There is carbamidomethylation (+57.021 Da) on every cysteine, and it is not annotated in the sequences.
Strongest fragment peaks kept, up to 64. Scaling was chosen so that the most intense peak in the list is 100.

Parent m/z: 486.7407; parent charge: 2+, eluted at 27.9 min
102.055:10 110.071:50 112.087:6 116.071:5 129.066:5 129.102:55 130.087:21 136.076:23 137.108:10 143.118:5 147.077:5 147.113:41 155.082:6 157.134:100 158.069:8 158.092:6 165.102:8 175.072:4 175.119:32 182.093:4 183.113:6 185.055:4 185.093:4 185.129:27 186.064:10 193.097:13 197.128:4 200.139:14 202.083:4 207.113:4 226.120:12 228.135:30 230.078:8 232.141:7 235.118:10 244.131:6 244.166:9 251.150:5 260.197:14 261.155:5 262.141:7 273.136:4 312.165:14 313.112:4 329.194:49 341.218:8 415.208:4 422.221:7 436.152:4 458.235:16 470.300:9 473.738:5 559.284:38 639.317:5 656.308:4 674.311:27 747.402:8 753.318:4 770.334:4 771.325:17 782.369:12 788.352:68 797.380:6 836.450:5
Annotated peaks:
157.134	a2
788.352	y7
329.194	y3
559.284	y5
175.119	y1
228.135	LN internal
674.311	y6
185.129	b2
771.325	y7-NH3
458.235	y4
200.139	LN-CO internal
312.165	y3-NH3
102.055	Imm-E
230.078	ND internal
232.141	y2
158.092	y1-NH3
155.082	PG internal
112.087	Imm-R-NH3
202.083	ND-CO internal
Peptide matches:
* ALNDTEPGR: 0.99
PTMs: none; Molecular formula: C39H65N13O16; Calculated mass: 971.4672 Da; Intensity explained: 52%; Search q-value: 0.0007; Protein's organism: Bombyx mori; Neutral mass: 971.467 Da; Residues the ladder does not order: A1-L2

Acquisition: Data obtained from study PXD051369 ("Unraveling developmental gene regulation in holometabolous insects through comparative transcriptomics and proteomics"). The sample is from Bombyx mori. Cryo-milled whole animals lysed in LDS/DTT, short NuPAGE gel run, in-gel trypsin digestion, C18 StageTips; 50 cm C18 nanoLC, Orbitrap Exploris 480, positive mode, top-20 DDA; MaxQuant LFQ. Sample details: material: whole animal; time: egg, freshly laid (white); stage: egg. The proteins underwent trypsin digestion. Fragmentation: HCD; instrument: Orbitrap Exploris 480.